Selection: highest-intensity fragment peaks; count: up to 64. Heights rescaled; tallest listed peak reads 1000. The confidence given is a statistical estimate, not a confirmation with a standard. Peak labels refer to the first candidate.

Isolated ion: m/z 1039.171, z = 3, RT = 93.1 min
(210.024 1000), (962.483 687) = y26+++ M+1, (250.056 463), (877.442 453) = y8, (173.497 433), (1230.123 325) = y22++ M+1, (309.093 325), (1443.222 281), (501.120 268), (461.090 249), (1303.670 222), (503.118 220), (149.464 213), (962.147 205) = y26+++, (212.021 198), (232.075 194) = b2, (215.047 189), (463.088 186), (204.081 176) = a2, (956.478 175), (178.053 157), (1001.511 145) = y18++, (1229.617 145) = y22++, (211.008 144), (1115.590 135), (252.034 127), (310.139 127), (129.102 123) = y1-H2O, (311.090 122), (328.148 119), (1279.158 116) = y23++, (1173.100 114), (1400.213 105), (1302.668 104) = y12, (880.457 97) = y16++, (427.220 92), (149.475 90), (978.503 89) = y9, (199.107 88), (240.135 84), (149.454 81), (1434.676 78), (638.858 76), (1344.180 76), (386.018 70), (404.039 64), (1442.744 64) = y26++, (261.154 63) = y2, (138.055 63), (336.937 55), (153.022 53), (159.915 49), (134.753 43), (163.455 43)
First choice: AC[Carbamidomethyl]PTEVNDNLNQTVEKPNITPPASYTNK (strong)
Modifications: carbamidomethylation on C2; Molecular formula: C132H211N37O48S; Share of listed intensity explained: 31%; Backbone bonds with an ion: 9 of 27; Protein match: Tudor domain-containing protein 7 (Tdrd7, Q8K1H1); Position in protein: 195-222; Neutral mass: 3114.491 Da

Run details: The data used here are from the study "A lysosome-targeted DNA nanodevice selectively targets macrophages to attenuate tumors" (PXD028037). The sample analysed here came from Mus musculus. The digest was prepared with trypsin. The fragmentation method was HCD, and the measurements were made on Orbitrap Fusion Lumos.